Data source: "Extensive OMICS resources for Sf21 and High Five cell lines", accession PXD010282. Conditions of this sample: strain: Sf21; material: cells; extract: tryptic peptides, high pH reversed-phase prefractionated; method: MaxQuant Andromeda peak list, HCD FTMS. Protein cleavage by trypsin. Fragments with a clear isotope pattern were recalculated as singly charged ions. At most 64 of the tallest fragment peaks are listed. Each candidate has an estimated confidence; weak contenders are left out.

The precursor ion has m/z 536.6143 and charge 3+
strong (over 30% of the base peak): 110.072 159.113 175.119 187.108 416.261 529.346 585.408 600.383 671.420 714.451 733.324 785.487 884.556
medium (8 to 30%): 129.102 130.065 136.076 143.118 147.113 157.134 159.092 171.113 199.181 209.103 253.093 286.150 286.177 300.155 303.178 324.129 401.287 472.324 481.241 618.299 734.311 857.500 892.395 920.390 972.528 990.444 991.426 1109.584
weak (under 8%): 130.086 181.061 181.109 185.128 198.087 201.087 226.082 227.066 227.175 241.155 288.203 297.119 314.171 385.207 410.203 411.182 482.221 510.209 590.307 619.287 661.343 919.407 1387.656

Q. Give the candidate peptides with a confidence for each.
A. QDALAHDWAALLQR
Estimated confidence: 0.99

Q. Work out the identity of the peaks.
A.
- 175.119: y1 +R
- 303.178: y2 +Q
- 416.261: y3 +L
- 529.346: y4 +L
- 600.383: y5 +A
- 671.420: y6 +A
- 857.500: y7 +W
- 972.528: y8 +D
- 1109.584: y9 +H
- 286.150: y2-NH3
- 226.082: b2-H2O
- 227.066: b2-NH3
- 297.119: b3-H2O
- 410.203: b4-H2O
- 481.241: b5-H2O
- 482.221: b5-NH3
- 618.299: b6-H2O
- 619.287: b6-NH3
- 733.324: b7-H2O
- 734.311: b7-NH3
- 919.407: b8-H2O
- 920.390: b8-NH3
- 990.444: b9-H2O
- 991.426: b9-NH3
- 157.134: internal-AL-CO
- 181.109: internal-AH-CO
- 185.128: internal-AL
- 199.181: internal-LL-CO
- 209.103: internal-AH
- 227.175: internal-LL
- 253.093: internal-HD
- 300.155: internal-DAL
- 324.129: internal-AHD
- 510.209: internal-AHDW
- 110.072: immonium H
- 159.092: immonium W

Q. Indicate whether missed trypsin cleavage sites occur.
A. No site was missed.